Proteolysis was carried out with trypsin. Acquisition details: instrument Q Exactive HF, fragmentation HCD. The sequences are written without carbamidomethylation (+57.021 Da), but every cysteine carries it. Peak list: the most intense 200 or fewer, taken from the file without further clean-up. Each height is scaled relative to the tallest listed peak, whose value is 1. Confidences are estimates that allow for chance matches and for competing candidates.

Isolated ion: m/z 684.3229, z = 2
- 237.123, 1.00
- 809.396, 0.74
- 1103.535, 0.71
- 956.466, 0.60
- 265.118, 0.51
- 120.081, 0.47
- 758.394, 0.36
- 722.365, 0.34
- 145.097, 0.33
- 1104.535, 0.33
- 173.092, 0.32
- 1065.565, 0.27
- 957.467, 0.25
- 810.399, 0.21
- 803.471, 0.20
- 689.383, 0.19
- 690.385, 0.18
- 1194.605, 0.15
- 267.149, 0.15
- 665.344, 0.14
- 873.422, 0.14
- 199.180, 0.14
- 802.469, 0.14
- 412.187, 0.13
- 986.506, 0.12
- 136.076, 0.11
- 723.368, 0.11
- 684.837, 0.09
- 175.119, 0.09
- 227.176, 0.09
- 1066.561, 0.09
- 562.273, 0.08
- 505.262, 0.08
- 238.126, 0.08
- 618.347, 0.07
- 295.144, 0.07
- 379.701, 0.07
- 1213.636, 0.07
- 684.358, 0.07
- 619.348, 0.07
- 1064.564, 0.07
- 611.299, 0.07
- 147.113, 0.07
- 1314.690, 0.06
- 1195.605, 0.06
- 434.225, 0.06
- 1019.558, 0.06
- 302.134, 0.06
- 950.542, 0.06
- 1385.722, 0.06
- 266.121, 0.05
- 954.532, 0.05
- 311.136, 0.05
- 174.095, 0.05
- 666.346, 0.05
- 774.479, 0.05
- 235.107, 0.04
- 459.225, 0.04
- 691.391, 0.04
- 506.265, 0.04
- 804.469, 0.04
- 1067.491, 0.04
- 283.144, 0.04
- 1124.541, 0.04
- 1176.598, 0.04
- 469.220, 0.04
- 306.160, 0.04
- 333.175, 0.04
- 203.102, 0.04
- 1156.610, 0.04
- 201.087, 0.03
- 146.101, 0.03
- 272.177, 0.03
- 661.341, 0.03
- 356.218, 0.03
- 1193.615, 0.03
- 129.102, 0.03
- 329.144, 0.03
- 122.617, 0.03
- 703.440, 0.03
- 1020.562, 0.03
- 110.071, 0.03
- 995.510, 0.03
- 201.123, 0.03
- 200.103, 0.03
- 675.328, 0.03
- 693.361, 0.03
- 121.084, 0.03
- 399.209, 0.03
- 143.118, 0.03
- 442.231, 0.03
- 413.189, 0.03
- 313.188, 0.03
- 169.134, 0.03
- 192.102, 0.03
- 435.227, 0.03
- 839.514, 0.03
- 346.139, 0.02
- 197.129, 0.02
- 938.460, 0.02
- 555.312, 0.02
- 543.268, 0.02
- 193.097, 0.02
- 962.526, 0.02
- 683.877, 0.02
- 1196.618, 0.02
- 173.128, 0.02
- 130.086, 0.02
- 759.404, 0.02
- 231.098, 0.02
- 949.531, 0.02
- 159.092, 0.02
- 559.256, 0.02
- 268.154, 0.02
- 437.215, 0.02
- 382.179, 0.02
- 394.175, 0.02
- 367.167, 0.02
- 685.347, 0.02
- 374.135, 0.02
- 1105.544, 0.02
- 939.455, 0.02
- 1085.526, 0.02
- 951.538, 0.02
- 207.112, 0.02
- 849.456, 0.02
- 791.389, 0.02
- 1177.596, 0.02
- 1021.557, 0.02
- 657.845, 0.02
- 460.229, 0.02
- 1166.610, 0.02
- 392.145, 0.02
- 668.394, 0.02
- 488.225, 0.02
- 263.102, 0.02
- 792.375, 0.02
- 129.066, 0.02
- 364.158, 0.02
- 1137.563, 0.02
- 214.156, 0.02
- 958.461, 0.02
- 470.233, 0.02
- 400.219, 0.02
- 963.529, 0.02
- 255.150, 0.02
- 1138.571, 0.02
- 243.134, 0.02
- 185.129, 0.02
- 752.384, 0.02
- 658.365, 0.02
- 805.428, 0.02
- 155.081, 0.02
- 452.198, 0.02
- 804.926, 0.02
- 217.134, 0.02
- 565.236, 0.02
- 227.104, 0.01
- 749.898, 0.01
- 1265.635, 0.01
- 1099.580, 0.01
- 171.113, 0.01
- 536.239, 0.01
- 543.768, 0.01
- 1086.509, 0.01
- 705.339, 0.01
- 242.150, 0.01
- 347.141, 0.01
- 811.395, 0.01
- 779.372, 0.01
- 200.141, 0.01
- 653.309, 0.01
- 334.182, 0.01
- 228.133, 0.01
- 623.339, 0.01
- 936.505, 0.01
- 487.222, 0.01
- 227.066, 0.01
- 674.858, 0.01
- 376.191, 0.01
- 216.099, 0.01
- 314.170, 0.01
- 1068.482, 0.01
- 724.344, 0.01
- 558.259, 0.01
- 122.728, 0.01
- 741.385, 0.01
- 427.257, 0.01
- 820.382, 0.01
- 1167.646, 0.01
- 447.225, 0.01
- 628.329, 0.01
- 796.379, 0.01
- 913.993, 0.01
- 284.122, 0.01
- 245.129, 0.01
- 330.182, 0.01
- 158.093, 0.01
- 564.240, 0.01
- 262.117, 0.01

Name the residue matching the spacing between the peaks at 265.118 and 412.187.
That is a gap of 147.069, so it matches phenylalanine (F) (residue mass 147.068).

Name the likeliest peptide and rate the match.
TYFFSGPVYMR
Estimated probability: 90%
Other possibilities: none found

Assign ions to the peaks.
[(120.081, "imm F"), (121.084, "imm F 13C"), (136.076, "imm Y"), (155.081, "internal GP"), (158.093, "y1-NH3"), (169.134, "internal PV-CO"), (175.119, "y1"), (197.129, "internal PV"), (207.112, "internal FS-CO"), (235.107, "internal FS"), (237.123, "a2"), (238.126, "a2 13C"), (265.118, "b2"), (266.121, "b2 13C"), (267.149, "internal FF-CO"), (268.154, "internal FF-CO 13C"), (283.144, "internal YF-CO"), (295.144, "internal FF"), (306.160, "y2"), (311.136, "internal YF"), (333.175, "y5²⁺"), (382.179, "internal FFS"), (394.175, "b3-H2O"), (412.187, "b3"), (413.189, "b3 13C"), (452.198, "y3-NH3"), (469.220, "y3"), (543.268, "y9-H2O²⁺"), (543.768, "y9-H2O²⁺ 13C"), (559.256, "b4"), (665.344, "y5"), (666.346, "y5 13C"), (705.339, "y6-NH3"), (722.365, "y6"), (723.368, "y6 13C"), (791.389, "y7-H2O"), (792.375, "y7-NH3"), (809.396, "y7"), (810.399, "y7 13C"), (938.460, "y8-H2O"), (939.455, "y8-H2O 13C"), (956.466, "y8"), (957.467, "y8 13C"), (1085.526, "y9-H2O"), (1086.509, "y9-NH3"), (1103.535, "y9"), (1104.535, "y9 13C"), (1105.544, "y9 13C2")]
Probably mixed in: LLEAQIATGGIIDPVYSHR (3+), giving b2 227.176, b3 356.218, y3 399.209, b4 427.257, b5 555.312, y4 562.273, y5 661.341, b6 668.394, y6 758.394, y7 873.422, b10 954.532, y8 986.506, y10 1156.610, y11 1213.636, y13 1385.722